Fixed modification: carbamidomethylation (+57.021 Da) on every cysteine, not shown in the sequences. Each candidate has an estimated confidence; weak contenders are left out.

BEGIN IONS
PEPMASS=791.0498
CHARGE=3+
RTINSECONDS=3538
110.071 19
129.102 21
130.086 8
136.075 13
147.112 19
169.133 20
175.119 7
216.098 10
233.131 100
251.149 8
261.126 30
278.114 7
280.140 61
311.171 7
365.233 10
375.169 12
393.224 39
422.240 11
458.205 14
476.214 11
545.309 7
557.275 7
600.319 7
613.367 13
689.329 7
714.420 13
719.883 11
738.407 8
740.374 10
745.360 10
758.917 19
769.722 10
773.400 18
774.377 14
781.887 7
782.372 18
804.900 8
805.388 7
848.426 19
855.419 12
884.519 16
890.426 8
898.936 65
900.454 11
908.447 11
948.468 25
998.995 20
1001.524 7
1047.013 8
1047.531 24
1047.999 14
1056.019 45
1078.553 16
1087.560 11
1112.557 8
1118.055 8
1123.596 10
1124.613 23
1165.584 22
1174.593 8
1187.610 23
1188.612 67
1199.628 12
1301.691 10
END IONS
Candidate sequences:
1. M(ox)INTVSTESNLSGLNKEDFQK [99%]
Formula: C99H163N27O38S
Theoretical neutral mass: 2370.1373 Da
Precursor error: -4.1 ppm
Bond coverage: 13 of 20
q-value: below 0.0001
Ions assigned: 129.10 (y1-H2O), 130.09 (y1-NH3), 147.11 (y1), 216.10 (NT internal), 233.13 (a2), 261.13 (b2), 311.17 (b3-CH4SO), 375.17 (b3), 422.24 (y3), 458.21 (b4-H2O), 476.21 (b4), 557.28 (b5-H2O), 740.37 (y13++), 745.36 (b7-H2O), 769.72 (precursor-CH4SO+++), 804.90 (y14++), 855.42 (y15++), 898.94 (y16++), 908.45 (y7), 948.47 (y17++), 999.00 (y18++), 1047.01 (y19-H2O++), 1056.02 (y19++), 1078.55 (y9), 1112.56 (y20++), 1165.58 (y10)

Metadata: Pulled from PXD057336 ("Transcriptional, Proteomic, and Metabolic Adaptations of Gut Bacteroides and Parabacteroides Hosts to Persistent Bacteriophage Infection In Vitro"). Digest: trypsin. Fragmentation by HCD; spectra measured on Orbitrap Exploris 480.